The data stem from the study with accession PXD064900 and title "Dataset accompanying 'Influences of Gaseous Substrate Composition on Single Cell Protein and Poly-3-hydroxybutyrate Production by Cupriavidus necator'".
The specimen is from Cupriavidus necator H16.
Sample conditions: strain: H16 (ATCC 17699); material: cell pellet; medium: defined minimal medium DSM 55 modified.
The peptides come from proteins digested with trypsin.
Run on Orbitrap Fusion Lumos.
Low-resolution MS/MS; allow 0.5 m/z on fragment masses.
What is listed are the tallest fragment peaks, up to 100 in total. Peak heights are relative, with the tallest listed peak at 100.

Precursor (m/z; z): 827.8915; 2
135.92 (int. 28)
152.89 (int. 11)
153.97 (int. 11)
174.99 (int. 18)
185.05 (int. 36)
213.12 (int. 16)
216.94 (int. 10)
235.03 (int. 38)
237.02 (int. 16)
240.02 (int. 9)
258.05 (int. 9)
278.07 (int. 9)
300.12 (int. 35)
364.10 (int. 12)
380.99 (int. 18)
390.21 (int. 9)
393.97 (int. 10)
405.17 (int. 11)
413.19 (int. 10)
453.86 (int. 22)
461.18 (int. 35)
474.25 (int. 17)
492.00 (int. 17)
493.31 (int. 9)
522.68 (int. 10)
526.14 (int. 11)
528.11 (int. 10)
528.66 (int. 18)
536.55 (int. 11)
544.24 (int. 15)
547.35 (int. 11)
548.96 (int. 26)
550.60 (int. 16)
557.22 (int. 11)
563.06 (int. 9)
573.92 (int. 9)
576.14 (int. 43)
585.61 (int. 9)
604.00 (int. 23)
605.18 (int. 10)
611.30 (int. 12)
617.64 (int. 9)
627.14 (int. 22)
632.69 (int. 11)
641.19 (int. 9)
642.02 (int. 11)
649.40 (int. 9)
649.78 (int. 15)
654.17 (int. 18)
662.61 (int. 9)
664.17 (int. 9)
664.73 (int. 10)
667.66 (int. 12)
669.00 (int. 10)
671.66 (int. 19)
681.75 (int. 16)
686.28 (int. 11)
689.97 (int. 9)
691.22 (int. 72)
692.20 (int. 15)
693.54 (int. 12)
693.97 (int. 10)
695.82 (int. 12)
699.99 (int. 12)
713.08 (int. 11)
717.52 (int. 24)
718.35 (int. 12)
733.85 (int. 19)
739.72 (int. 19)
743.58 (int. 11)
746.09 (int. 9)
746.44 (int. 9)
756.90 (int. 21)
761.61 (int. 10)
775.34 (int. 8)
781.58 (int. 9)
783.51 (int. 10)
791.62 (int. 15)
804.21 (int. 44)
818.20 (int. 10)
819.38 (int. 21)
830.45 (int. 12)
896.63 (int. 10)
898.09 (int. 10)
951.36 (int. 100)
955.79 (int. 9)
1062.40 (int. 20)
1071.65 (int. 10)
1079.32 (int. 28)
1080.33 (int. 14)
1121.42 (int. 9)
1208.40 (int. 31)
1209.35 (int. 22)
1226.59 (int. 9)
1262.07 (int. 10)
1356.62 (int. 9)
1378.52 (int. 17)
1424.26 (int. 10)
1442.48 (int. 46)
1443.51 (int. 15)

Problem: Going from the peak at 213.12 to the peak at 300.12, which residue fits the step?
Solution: Peak-to-peak difference 87.00; matches serine (S), residue mass 87.03.

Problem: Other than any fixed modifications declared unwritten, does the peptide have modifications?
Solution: Yes. Modification entry: oxidation on M4.

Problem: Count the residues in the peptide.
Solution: It contains 14 residues.

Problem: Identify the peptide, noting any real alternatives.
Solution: VLSM(ox)EQFLDDASQR
Assignment confidence: high

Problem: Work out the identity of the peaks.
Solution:
  951.36 y8
  691.22 y6
  1442.48 y12
  804.21 y7
  576.14 y5 or b5
  185.05 a2
  461.18 y4
  300.12 b3
  1208.40 y10
  1079.32 y9 or b9
  1209.35 y10 13C
  1062.40 b9-17 or y9-17
  174.99 y1
  213.12 b2
  1443.51 y12 13C
  692.20 y6 13C
  686.28 b6-18
  390.21 y3

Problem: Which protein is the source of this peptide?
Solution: NAD-dependent succinate-semialdehyde dehydrogenase (gabD4, Q0JZI5), residues 331 to 344.